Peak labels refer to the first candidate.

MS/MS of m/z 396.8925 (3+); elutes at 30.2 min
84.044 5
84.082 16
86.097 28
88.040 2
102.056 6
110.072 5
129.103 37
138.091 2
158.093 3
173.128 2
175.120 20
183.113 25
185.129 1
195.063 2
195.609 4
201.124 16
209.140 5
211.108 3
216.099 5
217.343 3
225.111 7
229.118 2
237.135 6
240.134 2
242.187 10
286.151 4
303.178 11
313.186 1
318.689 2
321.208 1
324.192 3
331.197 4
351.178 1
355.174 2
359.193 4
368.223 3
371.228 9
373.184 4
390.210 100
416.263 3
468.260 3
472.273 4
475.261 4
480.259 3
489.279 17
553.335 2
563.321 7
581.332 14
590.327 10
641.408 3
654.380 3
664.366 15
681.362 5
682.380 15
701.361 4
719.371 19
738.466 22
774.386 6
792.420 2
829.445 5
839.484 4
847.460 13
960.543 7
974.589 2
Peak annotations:
- 175.120: y1
- 303.178: y2
- 390.210: y3
- 195.609: y3²⁺
- 489.279: y4
- 590.327: y5
- 719.371: y6
- 847.460: y7
- 960.543: y8
- 229.118: b2
- 158.093: y1-NH3
- 286.151: y2-NH3
- 373.184: y3-NH3
- 701.361: y6-H2O
- 829.445: y7-H2O
- 211.108: b2-H2O
- 324.192: b3-H2O
- 581.332: b5-H2O
- 682.380: b6-H2O
- 102.056: a1
- 201.124: a2
- 216.099: int SQ
- 242.187: int LK
- 359.193: int KET
- 371.228: int LKE
- 472.273: int LKET
- 84.044: Imm-E-H2O
- 84.082: Imm-K-NH3
- 86.097: Imm-L/I
Top hit: EVLKETVSQR
Chance of being right: 0.99
Lower-ranked matches: none found
Modifications: none | Chemical formula: C50H89N15O18 | Monoisotopic mass: 1187.6510 Da | Error: +3.9 ppm | Bond coverage: 8 of 9 | From protein: Dynactin subunit 1 (DCTN1, Q14203) | Protein's organism: Homo sapiens

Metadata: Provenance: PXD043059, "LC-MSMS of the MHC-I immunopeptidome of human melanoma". Taxonomy: Homo sapiens. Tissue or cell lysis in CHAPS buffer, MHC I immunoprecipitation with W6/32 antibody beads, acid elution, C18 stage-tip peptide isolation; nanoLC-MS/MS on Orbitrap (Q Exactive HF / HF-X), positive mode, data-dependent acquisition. Sample conditions: extract: MHC class I immunoprecipitated peptides. The peptides were measured without protease digestion.